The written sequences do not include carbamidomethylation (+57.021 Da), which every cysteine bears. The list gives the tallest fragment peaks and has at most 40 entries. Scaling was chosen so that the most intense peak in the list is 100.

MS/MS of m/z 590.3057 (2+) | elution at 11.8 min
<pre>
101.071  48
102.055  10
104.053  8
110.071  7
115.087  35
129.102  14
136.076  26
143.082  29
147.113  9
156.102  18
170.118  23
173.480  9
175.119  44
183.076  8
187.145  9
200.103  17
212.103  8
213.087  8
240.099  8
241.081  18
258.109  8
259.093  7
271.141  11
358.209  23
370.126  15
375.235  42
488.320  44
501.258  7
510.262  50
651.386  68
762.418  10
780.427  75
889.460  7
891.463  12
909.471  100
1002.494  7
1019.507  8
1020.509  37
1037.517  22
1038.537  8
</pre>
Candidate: AAQEEYIK[Lactyl]R
Confidence in the match: likely
Competing matches: -
Observed mass: 1178.597 Da
Interpreted peaks: 101.071 immonium Q, 102.055 immonium E, 115.087 a2+, 136.076 immonium Y, 143.082 b2+, 175.119 y1+, 200.103 internal AQ, 240.099 internal QE-H2O, 241.081 internal EE-H2O, 258.109 internal QE, 259.093 internal EE, 271.141 b3+, 358.209 y2-NH3+, 375.235 y2+, 488.320 y3+, 510.262 y7-H2O++, 651.386 y4+, 762.418 y5-H2O+, 780.427 y5+, 891.463 y6-H2O+, 909.471 y6+, 1020.509 y7-NH3+

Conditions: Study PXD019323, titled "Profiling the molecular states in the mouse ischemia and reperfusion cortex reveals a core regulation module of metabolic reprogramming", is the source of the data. Sample species: Mus musculus. Enzyme: trypsin. The instrument in this experiment was Q Exactive Plus; ions were fragmented by HCD.